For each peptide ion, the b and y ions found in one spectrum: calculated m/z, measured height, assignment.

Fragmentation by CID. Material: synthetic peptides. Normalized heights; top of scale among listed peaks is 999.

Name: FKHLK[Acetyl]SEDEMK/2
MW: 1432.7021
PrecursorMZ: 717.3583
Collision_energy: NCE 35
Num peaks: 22
276.171 120 b2
278.153 110 y2
407.196 110 y3
413.230 40 b3
511.247 20 y8²⁺
514.264 10 b8²⁺
522.223 80 y4
526.314 120 b4
578.785 30 b9²⁺
579.777 999 y9²⁺
643.824 150 y10²⁺
651.265 50 y5
696.419 200 b5
738.297 230 y6
783.451 30 b6
908.403 370 y7
912.494 80 b7
1021.487 350 y8
1027.521 220 b8
1156.563 270 b9
1158.546 569 y9
1287.604 140 b10

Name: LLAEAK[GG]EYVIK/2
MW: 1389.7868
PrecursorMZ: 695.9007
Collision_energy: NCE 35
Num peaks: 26
227.175 100 b2
260.197 90 y2
298.213 70 b3
359.265 110 y3
427.255 50 b4
435.240 30 b7²⁺
447.258 60 y6²⁺
482.777 110 y7²⁺
498.292 50 b5
516.772 20 b8²⁺
522.329 170 y4
547.298 60 y8²⁺
566.306 40 b9²⁺
582.817 999 y9²⁺
622.848 30 b10²⁺
639.359 300 y10²⁺
651.371 240 y5
740.430 120 b6
869.473 90 b7
893.509 220 y6
964.546 340 y7
1032.536 100 b8
1093.589 200 y8
1131.604 140 b9
1164.626 300 y9
1244.688 230 b10

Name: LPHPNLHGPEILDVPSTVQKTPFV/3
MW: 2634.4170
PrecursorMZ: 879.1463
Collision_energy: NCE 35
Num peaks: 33
362.207 100 y3
463.255 20 y4
546.783 20 b10²⁺
552.308 120 y10²⁺
591.350 40 y5
601.843 30 y11²⁺
603.325 60 b11²⁺
659.867 80 b12²⁺
717.380 140 b13²⁺
719.409 70 y6
766.915 999 b14²⁺
772.440 10 y14²⁺
809.442 160 b7
815.441 60 b15²⁺
818.477 30 y7
836.961 10 y15²⁺
858.957 40 b16²⁺
909.481 50 b17²⁺
913.999 10 y17²⁺
959.015 110 b18²⁺
982.528 10 y18²⁺
1006.557 20 y9
1023.044 120 b19²⁺
1087.092 60 b20²⁺
1103.609 390 y10
1137.616 400 b21²⁺
1144.618 40 y21²⁺
1202.678 40 y11
1213.147 20 y22²⁺
1259.676 20 b23²⁺
1317.705 30 y12
1318.727 20 b12
1532.822 50 b14

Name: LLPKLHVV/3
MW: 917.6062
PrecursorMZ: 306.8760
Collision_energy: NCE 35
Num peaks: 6
227.175 200 b2
298.200 20 y5²⁺
346.726 999 y6²⁺
351.737 20 b6²⁺
401.271 10 b7²⁺
403.268 110 y7²⁺

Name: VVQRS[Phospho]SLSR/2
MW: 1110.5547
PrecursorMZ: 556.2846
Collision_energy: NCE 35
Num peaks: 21
175.119 160 y1
199.144 80 b2
231.637 10 y4²⁺
242.156 10 b4²⁺
262.151 230 y2
315.136 390 y5²⁺
327.203 70 b3
375.235 999 y3
393.187 80 y6²⁺
425.713 10 b7²⁺
457.216 380 y7²⁺
462.267 110 y4
469.229 120 b8²⁺
483.304 599 b4
629.265 170 y5
650.302 20 b5
737.334 140 b6
785.367 170 y6
850.418 50 b7
913.425 260 y7
937.450 170 b8

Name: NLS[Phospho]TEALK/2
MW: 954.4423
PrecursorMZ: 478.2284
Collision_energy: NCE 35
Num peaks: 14
147.113 60 y1
228.134 280 b2
260.197 60 y2
331.234 70 y3
364.665 10 y6²⁺
395.133 40 b3
421.207 539 y7²⁺
460.277 320 y4
561.324 100 y5
625.223 20 b5
696.260 20 b6
728.323 999 y6
809.344 50 b7
841.407 20 y7

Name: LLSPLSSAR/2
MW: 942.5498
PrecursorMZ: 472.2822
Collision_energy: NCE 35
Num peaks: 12
227.175 320 b2
246.156 70 y2
314.207 270 b3
315.682 90 y6²⁺
333.188 20 y3
359.198 480 y7²⁺
420.220 40 y4
524.344 20 b5
533.304 20 y5
630.357 450 y6
717.389 999 y7
830.473 20 y8

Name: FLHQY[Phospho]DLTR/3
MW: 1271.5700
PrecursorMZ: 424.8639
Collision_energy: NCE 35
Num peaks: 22
175.119 70 y1
195.129 10 y3²⁺
199.613 20 b3²⁺
252.642 20 y4²⁺
261.160 90 b2
263.642 50 b4²⁺
276.167 390 y2
385.157 340 b5²⁺
389.251 400 y3
398.219 240 b3
438.187 150 y6²⁺
442.671 440 b6²⁺
499.213 60 b7²⁺
504.278 330 y4
506.716 999 y7²⁺
526.277 60 b4
549.736 30 b8²⁺
563.258 669 y8²⁺
747.307 80 y5
769.307 30 b5
875.366 40 y6
884.334 90 b6

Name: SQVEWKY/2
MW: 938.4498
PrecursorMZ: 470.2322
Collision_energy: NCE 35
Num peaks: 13
182.081 190 y1
216.098 649 b2
310.176 110 y2
315.166 260 b3
362.687 50 y5²⁺
379.695 90 b6²⁺
426.716 80 y6²⁺
444.209 200 b4
496.255 220 y3
625.298 440 y4
630.288 220 b5
724.366 999 y5
758.383 230 b6

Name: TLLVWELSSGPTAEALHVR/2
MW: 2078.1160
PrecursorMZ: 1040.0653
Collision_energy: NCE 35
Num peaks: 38
328.223 60 b3
411.246 190 y3
427.292 30 b4
497.277 10 y9²⁺
524.330 120 y4
525.788 20 y10²⁺
569.304 20 y11²⁺
595.367 300 y5
613.371 50 b5
669.362 60 y13²⁺
724.410 509 y6
733.884 20 y14²⁺
742.413 190 b6
795.447 130 y7
826.923 200 y15²⁺
855.497 130 b7
876.457 220 y16²⁺
896.495 40 y8
932.999 120 y17²⁺
942.529 50 b8
989.541 40 y18²⁺
993.548 839 y9
1029.562 40 b9
1050.569 999 y10
1086.583 40 b10
1137.601 799 y11
1224.633 819 y12
1284.683 20 b12
1337.717 490 y13
1355.721 60 b13
1466.760 330 y14
1484.763 40 b14
1555.800 40 b15
1652.839 320 y15
1668.884 30 b16
1751.907 50 y16
1805.943 130 b17
1905.012 140 b18

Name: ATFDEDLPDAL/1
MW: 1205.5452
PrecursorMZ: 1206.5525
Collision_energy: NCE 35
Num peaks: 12
415.219 175 y4
435.187 21 b4
528.303 113 y5
564.230 51 b5
643.330 93 y6
679.257 51 b6
772.372 113 y7
792.341 886 b7
887.399 21 y8
889.394 21 b8
1004.421 113 b9
1075.458 999 b10

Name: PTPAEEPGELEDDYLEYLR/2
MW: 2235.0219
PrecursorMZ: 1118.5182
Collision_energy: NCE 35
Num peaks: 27
451.266 40 y3
496.240 10 b5
580.309 20 y4
608.280 20 y9²⁺
625.283 80 b6
693.393 20 y5
806.380 50 y13²⁺
856.456 80 y6
870.902 20 y14²⁺
908.400 20 b9
971.483 70 y7
1019.468 999 y17²⁺
1021.484 40 b10
1069.992 40 y18²⁺
1086.510 80 y8
1150.526 10 b11
1215.553 60 y9
1265.553 30 b12
1328.637 70 y10
1380.580 30 b13
1457.679 20 y11
1514.701 50 y12
1543.643 20 b14
1611.754 500 y13
1740.796 50 y14
1785.770 10 b16
1869.839 10 y15